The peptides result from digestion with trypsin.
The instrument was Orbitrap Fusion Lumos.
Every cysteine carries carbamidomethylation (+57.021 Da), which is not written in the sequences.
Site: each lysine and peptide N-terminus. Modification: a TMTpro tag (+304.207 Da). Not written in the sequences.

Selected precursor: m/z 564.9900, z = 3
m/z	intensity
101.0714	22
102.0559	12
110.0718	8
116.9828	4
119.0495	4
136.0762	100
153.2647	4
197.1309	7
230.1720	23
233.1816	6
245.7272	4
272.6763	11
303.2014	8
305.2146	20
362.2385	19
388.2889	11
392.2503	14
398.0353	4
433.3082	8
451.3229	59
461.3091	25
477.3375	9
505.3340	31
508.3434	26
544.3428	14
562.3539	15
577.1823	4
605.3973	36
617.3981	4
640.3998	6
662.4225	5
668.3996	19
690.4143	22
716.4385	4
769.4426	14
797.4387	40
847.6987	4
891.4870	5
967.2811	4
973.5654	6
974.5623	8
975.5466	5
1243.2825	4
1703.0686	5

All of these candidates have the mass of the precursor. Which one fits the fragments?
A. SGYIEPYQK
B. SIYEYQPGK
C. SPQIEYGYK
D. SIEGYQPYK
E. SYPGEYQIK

B fits best.

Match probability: 99%
Marked peaks: 451.3229 = y1 | 508.3434 = y2 | 605.3973 = y3 | 303.2014 = y3++ | 392.2503 = b1 | 505.3340 = b2 | 668.3996 = b3 | 797.4387 = b4 | 716.4385 = y4-NH3 | 477.3375 = a2 | 640.3998 = a3 | 769.4426 = a4 | 101.0714 = imm(Q) | 102.0559 = imm(E) | 136.0762 = imm(Y) | 305.2146 = cleaved tag